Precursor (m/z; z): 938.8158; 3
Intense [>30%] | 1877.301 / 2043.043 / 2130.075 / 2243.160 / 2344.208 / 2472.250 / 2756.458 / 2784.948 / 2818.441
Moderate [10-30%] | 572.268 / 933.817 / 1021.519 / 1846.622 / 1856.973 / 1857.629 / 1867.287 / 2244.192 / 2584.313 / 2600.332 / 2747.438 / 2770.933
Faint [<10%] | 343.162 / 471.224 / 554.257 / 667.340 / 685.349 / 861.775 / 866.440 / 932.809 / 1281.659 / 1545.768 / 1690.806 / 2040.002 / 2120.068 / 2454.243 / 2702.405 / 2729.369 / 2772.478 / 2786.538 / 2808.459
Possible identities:
1. DVQQTLSPGDELYKIIQQWPHYR, probability 90%
Formula: C128H192N34O38; Precursor mass error: +4.2 ppm; Intensity explained: 41%; Bond coverage: 7 of 22; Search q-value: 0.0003; Observed mass: 2813.426 Da; Residues the ladder does not order: D1-V2, P8-W19, P20-R23
What each peak is: 343.162 -> b3, 471.224 -> b4, 554.257 -> b5-H2O, 572.268 -> b5, 667.340 -> b6-H2O, 685.349 -> b6, 932.809 -> prec-H2O^3, 2040.002 -> b18-NH3, 2043.043 -> y16, 2130.075 -> y17, 2243.160 -> b19, 2344.208 -> y19, 2454.243 -> y20-H2O, 2472.250 -> y20, 2600.332 -> y21

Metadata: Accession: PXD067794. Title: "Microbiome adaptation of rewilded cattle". The origin of the sample is Bos taurus. Recorded for this sample: material: feces; setting: rewilded free-ranging herd, forest and coastal foraging; extract: microbial cell protein, in-gel tryptic digest. The peptides come from proteins digested with trypsin. Mass spectrometer: timsTOF Pro.